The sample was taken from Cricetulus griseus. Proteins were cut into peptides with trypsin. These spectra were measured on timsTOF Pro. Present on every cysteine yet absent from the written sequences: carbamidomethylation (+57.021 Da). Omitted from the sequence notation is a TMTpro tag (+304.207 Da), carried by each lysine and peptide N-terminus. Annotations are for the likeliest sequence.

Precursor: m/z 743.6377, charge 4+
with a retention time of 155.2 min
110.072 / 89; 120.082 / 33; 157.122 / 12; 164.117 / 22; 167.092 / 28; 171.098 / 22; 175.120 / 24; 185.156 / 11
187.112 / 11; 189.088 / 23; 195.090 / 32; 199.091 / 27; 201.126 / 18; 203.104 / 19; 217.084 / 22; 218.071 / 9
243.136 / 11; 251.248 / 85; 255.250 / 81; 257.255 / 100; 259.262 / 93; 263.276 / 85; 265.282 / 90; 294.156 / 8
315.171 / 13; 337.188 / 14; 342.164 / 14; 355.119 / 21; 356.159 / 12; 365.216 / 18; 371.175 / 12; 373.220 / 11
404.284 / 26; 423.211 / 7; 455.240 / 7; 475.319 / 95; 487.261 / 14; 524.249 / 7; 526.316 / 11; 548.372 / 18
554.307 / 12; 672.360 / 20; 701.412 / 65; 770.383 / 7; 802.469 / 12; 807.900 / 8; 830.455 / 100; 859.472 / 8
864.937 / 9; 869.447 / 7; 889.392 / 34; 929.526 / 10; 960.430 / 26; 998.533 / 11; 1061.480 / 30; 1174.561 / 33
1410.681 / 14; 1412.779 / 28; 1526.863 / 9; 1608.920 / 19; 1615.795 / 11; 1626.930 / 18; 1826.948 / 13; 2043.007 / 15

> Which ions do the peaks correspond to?
175.120 (y1+), 373.220 (y3+), 187.112 (y3++), 487.261 (y4+), 889.392 (y8+), 960.430 (y9+), 1061.480 (y10+), 1174.561 (y11+), 1410.681 (y13+), 807.900 (y15++), 1826.948 (y17+), 2043.007 (y19+), 404.284 (b1+), 475.319 (b2+), 701.412 (b4+), 830.455 (b5+), 929.526 (b6+), 998.533 (b7-H2O+), 294.156 (int(GHV)), 455.240 (int(IFGH)), 110.072 (Imm-H), 120.082 (Imm-F)

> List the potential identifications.
VAPEEVSEVIFGHVLTAGCGQNPTR (confidence 0.99)

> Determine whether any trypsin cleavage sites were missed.
No missed cleavages.